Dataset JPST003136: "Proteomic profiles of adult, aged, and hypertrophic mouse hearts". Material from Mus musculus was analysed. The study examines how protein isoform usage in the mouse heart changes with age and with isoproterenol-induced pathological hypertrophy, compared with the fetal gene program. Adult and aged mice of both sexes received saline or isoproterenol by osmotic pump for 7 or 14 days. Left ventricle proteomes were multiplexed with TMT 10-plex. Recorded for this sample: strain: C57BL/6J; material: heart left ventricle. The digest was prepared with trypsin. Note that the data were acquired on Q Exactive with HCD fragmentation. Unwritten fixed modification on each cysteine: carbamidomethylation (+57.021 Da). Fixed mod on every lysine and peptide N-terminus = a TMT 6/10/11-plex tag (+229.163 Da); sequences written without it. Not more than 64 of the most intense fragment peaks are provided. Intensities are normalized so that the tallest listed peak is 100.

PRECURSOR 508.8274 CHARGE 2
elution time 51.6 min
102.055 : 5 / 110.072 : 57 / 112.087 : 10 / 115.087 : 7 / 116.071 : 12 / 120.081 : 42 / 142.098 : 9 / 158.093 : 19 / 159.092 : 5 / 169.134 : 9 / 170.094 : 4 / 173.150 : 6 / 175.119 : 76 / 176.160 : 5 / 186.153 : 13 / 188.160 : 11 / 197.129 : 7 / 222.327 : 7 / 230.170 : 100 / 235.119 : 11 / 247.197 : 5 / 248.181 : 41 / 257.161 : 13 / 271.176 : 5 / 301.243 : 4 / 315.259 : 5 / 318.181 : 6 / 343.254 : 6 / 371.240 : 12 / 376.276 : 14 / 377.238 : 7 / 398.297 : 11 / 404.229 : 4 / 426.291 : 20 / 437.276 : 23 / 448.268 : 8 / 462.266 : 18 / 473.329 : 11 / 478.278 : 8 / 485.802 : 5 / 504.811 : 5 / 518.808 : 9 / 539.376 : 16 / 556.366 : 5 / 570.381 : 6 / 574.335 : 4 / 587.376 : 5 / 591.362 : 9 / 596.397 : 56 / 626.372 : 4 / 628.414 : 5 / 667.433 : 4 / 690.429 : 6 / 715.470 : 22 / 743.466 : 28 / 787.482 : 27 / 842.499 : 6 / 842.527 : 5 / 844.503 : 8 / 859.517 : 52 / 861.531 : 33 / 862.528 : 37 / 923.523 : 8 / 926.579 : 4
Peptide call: PVLGFVR
Certainty: confident
Close rivals: none
Elemental formula: C46[13C]4H82N11[15N]O10
Share of listed intensity explained: 45%
Bond coverage: 6 of 6
Organism: Mus musculus
Precursor neutral mass: 1015.640 Da
Order taken from the database: none
Explained peaks:
intact tag: 230.170
y1: 175.119
b4: 596.397
imm(F): 120.081
b5: 743.466
a5: 715.470
b2: 426.291
y1-NH3: 158.093
b3: 539.376
y2-NH3: 257.161
a2: 398.297
imm(R-NH3): 112.087
y5: 591.362
y4: 478.278
LGF internal: 318.181
y6: 690.429
b6: 842.527
y5-NH3: 574.335
y3-NH3: 404.229